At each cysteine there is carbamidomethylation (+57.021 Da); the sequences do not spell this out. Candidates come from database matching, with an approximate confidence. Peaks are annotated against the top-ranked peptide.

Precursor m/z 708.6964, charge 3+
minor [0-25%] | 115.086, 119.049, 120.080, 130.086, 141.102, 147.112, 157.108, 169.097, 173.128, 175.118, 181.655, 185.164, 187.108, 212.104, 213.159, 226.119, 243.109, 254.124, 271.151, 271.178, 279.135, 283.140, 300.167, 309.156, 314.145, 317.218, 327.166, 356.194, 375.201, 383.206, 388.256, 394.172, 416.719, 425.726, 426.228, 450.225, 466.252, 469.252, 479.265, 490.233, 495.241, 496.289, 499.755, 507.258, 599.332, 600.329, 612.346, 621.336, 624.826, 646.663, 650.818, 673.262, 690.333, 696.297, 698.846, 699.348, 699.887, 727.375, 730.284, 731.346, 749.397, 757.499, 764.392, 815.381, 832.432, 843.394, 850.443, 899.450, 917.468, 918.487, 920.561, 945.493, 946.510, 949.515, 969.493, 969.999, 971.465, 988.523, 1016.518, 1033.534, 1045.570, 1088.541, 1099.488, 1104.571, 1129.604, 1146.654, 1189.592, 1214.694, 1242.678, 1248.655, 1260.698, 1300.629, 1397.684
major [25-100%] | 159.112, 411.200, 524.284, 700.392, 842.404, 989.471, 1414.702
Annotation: F immonium = 120.080, y1-NH3 = 130.086, y1 = 147.112, y3++ = 159.112, b2-H2O = 169.097, b2 = 187.108, int PAN = 283.140, int PQT-H2O = 309.156, int ANQ = 314.145, y3 = 317.218, int PQT = 327.166, int NQL = 356.194, y4 = 388.256, int PANQ = 411.200, y9++ = 495.241, int PANQL = 524.284, y6 = 612.346, int PANQLP = 621.336, y18+++ = 646.663, y12-NH3++ = 650.818, y13-H2O++ = 698.846, y13-NH3++ = 699.348, y7 = 727.375, y14++ = 764.392, y8 = 842.404, y18++ = 969.493, y18++ isotope = 969.999, y9-H2O = 971.465, y9 = 989.471, y10 = 1088.541, y11 = 1189.592, y12-NH3 = 1300.629, y13 = 1414.702
Call: SVPANQLPQTVFDDSHAGLK
Estimated probability: 99%
Mods: none | Intensity explained: 50% | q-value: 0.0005 | Protein: Long-chain-fatty-acid--AMP ligase FadD32 (fadD32, O53580) | Location: 527-546 | Observed mass: 2123.067 Da | Cleavage: one end was not made by the enzyme

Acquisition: The sample was taken from Mycobacterium tuberculosis H37Rv. Proteolysis was carried out with trypsin. Data were collected on Orbitrap Eclipse.